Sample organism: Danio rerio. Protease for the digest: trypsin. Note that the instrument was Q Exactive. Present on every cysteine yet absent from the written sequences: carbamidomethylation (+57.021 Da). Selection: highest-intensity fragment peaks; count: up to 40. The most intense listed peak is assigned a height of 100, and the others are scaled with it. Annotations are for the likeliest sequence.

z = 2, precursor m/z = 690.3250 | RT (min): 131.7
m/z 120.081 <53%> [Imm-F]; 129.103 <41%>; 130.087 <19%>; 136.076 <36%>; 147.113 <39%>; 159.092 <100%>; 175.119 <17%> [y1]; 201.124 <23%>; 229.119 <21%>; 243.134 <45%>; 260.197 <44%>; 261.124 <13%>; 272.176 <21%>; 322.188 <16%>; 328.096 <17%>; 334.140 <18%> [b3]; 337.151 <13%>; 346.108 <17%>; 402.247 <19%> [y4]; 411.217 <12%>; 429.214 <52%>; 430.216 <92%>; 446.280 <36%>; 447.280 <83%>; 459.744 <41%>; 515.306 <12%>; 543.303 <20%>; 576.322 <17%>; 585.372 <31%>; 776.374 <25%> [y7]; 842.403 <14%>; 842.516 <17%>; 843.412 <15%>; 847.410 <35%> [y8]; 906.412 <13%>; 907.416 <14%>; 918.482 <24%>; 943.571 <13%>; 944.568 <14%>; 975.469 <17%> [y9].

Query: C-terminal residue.
R, arginine.

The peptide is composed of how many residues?
Its length is 13 residues.

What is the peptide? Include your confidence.
ADFAQACVDAGVR, 99%

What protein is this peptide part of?
Pyruvate carboxylase (pcxa, A0A0R4IFJ4), residues 127 to 139.